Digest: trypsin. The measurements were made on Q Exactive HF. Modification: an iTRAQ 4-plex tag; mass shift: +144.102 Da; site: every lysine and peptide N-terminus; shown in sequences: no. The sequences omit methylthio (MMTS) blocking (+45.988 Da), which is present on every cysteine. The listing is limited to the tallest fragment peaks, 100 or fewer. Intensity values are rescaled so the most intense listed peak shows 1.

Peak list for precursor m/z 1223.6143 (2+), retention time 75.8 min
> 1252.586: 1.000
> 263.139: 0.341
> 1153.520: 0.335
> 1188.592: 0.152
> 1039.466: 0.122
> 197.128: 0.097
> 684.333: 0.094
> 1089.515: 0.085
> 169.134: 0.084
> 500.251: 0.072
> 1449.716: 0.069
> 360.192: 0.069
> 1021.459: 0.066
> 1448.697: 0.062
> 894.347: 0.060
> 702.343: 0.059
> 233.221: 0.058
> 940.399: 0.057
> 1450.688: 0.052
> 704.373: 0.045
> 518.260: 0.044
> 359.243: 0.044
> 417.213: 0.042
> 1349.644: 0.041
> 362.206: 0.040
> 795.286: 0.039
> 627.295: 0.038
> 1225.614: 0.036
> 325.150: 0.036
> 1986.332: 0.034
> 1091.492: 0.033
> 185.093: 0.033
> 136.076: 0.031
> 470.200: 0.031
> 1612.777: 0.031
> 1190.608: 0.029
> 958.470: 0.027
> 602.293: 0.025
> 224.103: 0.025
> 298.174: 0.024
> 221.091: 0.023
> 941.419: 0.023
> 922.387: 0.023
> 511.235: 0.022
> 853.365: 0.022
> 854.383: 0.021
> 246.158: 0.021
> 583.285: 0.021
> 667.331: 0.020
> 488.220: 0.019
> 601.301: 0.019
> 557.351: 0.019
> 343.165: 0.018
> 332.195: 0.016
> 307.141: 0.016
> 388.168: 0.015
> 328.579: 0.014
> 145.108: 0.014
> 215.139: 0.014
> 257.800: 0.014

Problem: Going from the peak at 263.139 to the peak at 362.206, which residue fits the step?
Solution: The residue mass of valine (V) is 99.068, which matches the gap of 99.067.

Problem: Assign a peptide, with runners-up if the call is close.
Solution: TLPTM[+15.9949]CSVNVPVYGTTTIVPF, probability 99%

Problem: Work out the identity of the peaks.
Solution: 1252.586 -> b(10), 263.139 -> y(2), 1153.520 -> b(9), 1188.592 -> b(10)-CH4SO, 1039.466 -> b(8), 197.128 -> internal VP, 1089.515 -> b(9)-CH4SO, 169.134 -> internal VP-CO, 360.192 -> internal PVY, 1021.459 -> b(8)-H2O, 1448.697 -> b(12), 940.399 -> b(7), 704.373 -> b(5), 518.260 -> internal PVYGT, 359.243 -> b(2), 417.213 -> internal PVYG, 1349.644 -> b(11), 362.206 -> y(3), 136.076 -> Imm-Y, 221.091 -> internal YG, 922.387 -> b(7)-H2O, 853.365 -> b(6), 246.158 -> b(1), 557.351 -> b(4), 145.108 -> whole tag, 215.139 -> internal TI

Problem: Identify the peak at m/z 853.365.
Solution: That's b(6) at m/z 853.365, in other words the first 6 residues (TLPTMC), charge 1+.

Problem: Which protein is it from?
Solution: Low molecular weight glutenin subunit BP4-22 (GluB3-4, A0A2P1BXV0, Triticum turgidum), residues 321 to 341 (not unique: other genes encoding it, 19).